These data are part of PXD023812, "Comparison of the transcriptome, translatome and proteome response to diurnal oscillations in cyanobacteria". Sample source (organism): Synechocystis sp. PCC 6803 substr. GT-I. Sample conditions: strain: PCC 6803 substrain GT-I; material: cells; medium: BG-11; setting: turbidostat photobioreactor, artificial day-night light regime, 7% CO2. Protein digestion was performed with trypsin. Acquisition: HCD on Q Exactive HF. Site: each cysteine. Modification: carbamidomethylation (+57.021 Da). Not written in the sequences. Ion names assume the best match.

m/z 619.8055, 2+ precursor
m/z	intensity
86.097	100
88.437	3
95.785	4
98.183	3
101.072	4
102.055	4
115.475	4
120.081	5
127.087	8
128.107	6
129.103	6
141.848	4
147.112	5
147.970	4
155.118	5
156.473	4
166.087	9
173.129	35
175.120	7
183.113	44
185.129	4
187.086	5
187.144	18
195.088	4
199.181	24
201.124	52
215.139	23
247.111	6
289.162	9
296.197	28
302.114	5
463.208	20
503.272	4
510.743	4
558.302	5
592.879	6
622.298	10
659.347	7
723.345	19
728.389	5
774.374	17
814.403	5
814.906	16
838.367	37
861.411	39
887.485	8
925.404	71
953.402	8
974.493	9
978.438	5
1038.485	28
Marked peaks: y1 +R 175.120, y3 +GG 289.162, y6 +SM(ox)V 622.298, y7 +T 723.345, y8 +N(deam) 838.367, y9 +S 925.404, y9++ 463.208, y10 +L 1038.485, b2 +VT 201.124, y6-CH4SO 558.302, y7-CH4SO 659.347, y8-CH4SO 774.374, y9-CH4SO 861.411, y10-CH4SO 974.493, y10-H2O++ 510.743, b2-H2O 183.113, b3-H2O 296.197, a2 173.129, int(TL-CO) 187.144, int(TL) 215.139, int(M(ox)V) 247.111, imm. L/I 86.097
Possible peptides:
1. VTLSN(deam)TSM(ox)VGGR 99%
Cleavages seen: 7 of 11 | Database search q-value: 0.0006 | From protein: Photosystem II CP43 reaction center protein (psbC, P09193) | Taxon: Synechocystis sp.